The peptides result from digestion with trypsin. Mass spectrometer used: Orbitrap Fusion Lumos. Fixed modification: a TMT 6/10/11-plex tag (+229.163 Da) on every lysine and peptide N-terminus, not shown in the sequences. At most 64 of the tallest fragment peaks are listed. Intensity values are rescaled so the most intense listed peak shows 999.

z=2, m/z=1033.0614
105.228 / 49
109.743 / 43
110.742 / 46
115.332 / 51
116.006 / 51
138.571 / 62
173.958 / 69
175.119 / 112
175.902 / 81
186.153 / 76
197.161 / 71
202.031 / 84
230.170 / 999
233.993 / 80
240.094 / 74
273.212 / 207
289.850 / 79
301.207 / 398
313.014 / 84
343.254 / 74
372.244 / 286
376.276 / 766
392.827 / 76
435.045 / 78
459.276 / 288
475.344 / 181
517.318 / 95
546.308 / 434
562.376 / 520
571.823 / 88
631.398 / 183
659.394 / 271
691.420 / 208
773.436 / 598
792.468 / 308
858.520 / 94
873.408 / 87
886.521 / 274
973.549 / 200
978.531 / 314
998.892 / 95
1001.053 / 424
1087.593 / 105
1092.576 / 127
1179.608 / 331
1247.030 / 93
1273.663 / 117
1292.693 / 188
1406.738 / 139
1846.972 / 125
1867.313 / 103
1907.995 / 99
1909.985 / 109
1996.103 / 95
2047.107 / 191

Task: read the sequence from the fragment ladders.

Since the precursor at m/z 1033.0614 has charge 2+, its neutral mass is 2064.108 Da.

y-ion ladder, read starting at the C-terminus, from H2O plus a proton (19.018):
y1 376.276: +357.258 = K(+229.16)
y2 475.344: +99.068 = V
y3 562.376: +87.032 = S
y4 691.420: +129.044 = E
y5 792.468: +101.048 = T
y? 978.531: +186.063 = a gap that may be W, or A + D, or E + G (this step gives no order)
y? 1092.576: +114.045 = N
y? 1179.608: +87.032 = S
y? 1292.693: +113.085 = L/I
y? 1406.738: +114.045 = N
Last y ion to MH+: 658.38 = a stretch that the mass alone does not identify

From the N-terminus, the b series, with one proton (1.007) as its origin:
b1 301.207: +300.200 = A with the terminal +229.16
b2 372.244: +71.037 = A
b3 459.276: +87.032 = S
b4 546.308: +87.032 = S
b5 659.394: +113.086 = L/I
b6 773.436: +114.042 = N
b7 886.521: +113.085 = L/I
b8 973.549: +87.028 = S
b9 1087.593: +114.044 = N
b? 1273.663: +186.070 = a gap that may be W, or A + D, or E + G (this step gives no order)

From these steps alone: AASSLNLSN<186.070>TESVK. L stands for leucine or isoleucine, which have the same mass.

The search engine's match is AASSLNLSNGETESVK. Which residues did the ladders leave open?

The gap of 186.070 is GE, calculated 186.064.
The peptide's calculated mass is 2064.110 Da.

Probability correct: 0.99
Annotated peaks: y1 (376.276) | y2 (475.344) | y3 (562.376) | y4 (691.420) | y5 (792.468) | y7 (978.531) | y8 (1092.576) | y9 (1179.608) | y10 (1292.693) | y11 (1406.738) | b1 (301.207) | b2 (372.244) | b3 (459.276) | b4 (546.308) | b5 (659.394) | b6 (773.436) | b7 (886.521) | b8 (973.549) | b9 (1087.593) | b11 (1273.663) | a1 (273.212) | a5 (631.398) | a7 (858.520) | intact tag (230.170)